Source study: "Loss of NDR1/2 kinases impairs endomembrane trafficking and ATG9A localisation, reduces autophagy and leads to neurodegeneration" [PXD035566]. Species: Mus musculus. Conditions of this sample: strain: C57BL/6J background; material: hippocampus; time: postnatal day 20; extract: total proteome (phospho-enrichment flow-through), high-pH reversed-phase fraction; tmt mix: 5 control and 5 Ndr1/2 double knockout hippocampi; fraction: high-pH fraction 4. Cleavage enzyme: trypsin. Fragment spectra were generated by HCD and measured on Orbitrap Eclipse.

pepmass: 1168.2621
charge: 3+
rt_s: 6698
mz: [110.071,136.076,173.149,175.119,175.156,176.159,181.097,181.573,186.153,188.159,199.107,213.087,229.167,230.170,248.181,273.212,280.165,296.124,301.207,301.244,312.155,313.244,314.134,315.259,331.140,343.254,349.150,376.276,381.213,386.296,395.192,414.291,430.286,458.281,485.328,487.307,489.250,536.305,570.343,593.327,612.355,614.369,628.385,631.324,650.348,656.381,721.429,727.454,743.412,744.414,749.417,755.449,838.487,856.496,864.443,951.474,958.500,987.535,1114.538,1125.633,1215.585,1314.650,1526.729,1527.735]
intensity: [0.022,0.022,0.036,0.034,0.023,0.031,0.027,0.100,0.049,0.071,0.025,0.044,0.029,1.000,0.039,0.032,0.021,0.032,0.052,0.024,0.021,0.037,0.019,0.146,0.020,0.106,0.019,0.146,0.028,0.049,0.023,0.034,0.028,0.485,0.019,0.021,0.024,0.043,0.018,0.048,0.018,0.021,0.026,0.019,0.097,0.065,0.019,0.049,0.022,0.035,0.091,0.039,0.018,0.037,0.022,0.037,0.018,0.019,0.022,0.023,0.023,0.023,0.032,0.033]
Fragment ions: 230.17 -> tag ion, 458.28 -> b2, 376.28 -> y1, 315.26 -> a1, 343.25 -> b1, 650.35 -> y4, 749.42 -> y5, 656.38 -> b4, 727.45 -> a5, 593.33 -> y3, 213.09 -> int(DP), 536.31 -> y2, 755.45 -> b5, 856.50 -> b6, 951.47 -> y7, 1527.74 -> y12 isotope, 296.12 -> int(DPT-H2O), 1526.73 -> y12, 430.29 -> a2, 181.10 -> int(PT-H2O), 628.39 -> a4, 199.11 -> int(PT), 1314.65 -> y10, 1215.59 -> y9, 864.44 -> y6, 136.08 -> immonium Y, 1114.54 -> y8, 312.16 -> int(PDV), 487.31 -> int(EK(+229.16)), 987.54 -> b7, 314.13 -> int(DPT), 838.49 -> b6-H2O, 570.34 -> int(K(+229.16)PD)
Peptide matches:
1. (+229.16)-IDPTVTMM(+15.99)QVEEK(+229.16)PDVTYSDVGGC(+57.02)K(+229.16) - good, 90%
2. (+229.16)-IDPTVTM(+15.99)MQVEEK(+229.16)PDVTYSDVGGC(+57.02)K(+229.16) - speculative, 5%
The peaks do not settle the modification site.
Molecular formula: C142[13C]12H251N32[15N]3O50S3; Intensity explained: 74%; Backbone bonds with an ion: 17 of 24; Taxon: Mus musculus; Neutral mass: 3501.764 Da